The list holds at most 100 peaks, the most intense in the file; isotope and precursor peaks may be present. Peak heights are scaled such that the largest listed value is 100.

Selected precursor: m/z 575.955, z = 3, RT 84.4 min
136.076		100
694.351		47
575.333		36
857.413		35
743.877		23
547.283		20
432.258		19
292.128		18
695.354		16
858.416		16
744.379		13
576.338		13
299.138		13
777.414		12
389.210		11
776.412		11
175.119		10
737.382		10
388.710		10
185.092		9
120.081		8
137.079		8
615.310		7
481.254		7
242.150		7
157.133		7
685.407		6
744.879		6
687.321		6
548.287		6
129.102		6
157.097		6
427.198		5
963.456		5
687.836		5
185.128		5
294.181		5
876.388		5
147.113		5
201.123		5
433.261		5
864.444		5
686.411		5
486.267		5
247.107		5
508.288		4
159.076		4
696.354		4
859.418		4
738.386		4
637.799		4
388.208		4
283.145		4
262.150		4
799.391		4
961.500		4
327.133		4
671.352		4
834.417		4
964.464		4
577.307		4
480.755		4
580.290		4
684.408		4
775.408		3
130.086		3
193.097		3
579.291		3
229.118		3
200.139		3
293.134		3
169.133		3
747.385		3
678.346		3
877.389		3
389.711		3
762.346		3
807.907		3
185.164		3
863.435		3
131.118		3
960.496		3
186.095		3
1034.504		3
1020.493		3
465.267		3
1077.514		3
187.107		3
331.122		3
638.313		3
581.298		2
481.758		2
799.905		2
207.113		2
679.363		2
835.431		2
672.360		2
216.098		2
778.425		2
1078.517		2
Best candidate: RSLEEM[Oxidation]NINTDIFK, 90%
PTMs: oxidation on M6
Monoisotopic mass: 1724.8403 Da
Bond coverage: 7 of 13
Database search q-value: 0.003
Precursor neutral mass: 1724.843 Da
Ions assigned:
737.382	y6
120.081	imm(F)
615.310	b5
129.102	y1-H2O
294.181	y2
876.388	b7
147.113	y1
486.267	b4
738.386	y6 M+1
130.086	y1-NH3
877.389	b7 M+1
762.346	b6

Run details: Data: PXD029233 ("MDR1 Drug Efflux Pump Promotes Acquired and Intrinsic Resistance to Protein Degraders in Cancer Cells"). The sample material stems from Homo sapiens. Conditions of this sample: strain: SUM159; material: cancer cells; resistance: MZ1-resistant; extract: total proteome. Digestion enzyme: trypsin. The fragments were produced by HCD.